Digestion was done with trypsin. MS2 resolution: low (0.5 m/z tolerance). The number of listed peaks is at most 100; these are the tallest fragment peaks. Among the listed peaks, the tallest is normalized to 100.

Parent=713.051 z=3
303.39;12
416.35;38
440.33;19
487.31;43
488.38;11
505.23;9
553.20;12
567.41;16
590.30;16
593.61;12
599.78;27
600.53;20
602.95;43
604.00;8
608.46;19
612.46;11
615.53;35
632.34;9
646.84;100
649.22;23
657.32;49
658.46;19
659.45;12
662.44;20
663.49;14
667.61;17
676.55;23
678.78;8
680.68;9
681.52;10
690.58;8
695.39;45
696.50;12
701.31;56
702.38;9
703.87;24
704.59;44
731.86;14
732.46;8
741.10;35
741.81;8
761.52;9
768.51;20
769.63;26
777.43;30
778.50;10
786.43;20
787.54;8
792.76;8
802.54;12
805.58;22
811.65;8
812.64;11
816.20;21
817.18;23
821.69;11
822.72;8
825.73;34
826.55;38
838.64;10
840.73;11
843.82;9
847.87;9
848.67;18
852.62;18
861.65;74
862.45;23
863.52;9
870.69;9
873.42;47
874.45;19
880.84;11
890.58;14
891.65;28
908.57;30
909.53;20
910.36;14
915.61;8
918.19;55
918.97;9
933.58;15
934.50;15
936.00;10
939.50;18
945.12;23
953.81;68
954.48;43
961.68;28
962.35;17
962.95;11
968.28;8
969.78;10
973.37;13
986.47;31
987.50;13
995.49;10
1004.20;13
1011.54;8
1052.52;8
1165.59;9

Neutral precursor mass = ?
A neutral mass of 2136.131 Da follows from (m/z − 1.00728) × 3.

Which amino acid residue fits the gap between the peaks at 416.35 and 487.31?
Gap 70.96: alanine (A), residue mass 71.04.

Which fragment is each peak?
  303.39 y3 +AGR
  416.35 y4 +I
  487.31 y5 +A
  600.53 y6 +L
  657.32 y7 +G
  786.43 y8 +E
  933.58 y9 +F
  615.53 y12++ +PQA
  908.57 b8
  602.95 b11++ +PQA
  676.55 b12++ +F
  741.10 b13++ +E
  769.63 b14++ +G
  825.73 b15++ +L
  861.65 b16++ +A
  918.19 b17++ +I
  953.81 b18++ +A
  768.51 y8-H2O
  915.61 y9-H2O
  488.38 y5 13C
  658.46 y7 13C
  787.54 y8 13C
  909.53 b8 13C

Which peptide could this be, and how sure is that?
QLIHEVTSPQAFEGLAIAGR
How sure: confident

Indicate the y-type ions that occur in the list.
y3, y4, y5, y6, y7, y8, y9 and y12.

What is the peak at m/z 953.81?
The signal at m/z 953.81 corresponds to b18++, namely the first 18 residues (QLIHEVTSPQAFEGLAIA), charge 2+.

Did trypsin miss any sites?
No, none.

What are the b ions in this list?
b8, b11, b12, b13, b14, b15, b16, b17 and b18.